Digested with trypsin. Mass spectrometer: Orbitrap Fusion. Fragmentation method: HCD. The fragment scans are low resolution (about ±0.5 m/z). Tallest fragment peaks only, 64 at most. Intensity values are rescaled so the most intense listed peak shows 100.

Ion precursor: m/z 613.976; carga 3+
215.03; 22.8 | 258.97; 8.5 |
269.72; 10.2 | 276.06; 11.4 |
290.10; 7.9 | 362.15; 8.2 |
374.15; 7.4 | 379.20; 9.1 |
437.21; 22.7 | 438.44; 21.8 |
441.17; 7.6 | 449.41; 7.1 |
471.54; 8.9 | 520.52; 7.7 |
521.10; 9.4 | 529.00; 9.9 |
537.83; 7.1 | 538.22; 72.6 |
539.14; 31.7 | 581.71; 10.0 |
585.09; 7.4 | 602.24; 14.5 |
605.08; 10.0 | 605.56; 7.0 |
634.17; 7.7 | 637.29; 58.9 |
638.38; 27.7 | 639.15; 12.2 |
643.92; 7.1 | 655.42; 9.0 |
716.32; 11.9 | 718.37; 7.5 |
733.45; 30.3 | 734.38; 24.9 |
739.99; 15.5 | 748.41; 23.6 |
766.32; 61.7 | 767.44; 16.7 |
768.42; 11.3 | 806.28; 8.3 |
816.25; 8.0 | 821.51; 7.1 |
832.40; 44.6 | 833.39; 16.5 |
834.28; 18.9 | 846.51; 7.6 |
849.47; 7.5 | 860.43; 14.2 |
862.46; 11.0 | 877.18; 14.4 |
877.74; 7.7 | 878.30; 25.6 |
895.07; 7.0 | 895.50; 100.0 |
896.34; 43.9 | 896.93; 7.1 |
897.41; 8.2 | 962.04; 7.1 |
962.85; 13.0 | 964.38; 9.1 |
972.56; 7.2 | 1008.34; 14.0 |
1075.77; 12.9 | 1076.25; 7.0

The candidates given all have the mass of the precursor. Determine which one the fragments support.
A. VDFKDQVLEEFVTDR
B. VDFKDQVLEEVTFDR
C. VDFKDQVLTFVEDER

Best fit: B

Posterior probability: 0.99
Matched peaks:
215.03 b2
269.72 y4^2+
290.10 y2
362.15 b3
437.21 y3
537.83 b9^2+
538.22 y4
539.14 y4 iso1
602.24 b10^2+
637.29 y5
638.38 y5 iso1
716.32 b6-17
733.45 b6
739.99 y12^2+
748.41 y6-18
766.32 y6
767.44 y6 iso1
832.40 b7
895.50 y7
896.34 y7 iso1
1008.34 y8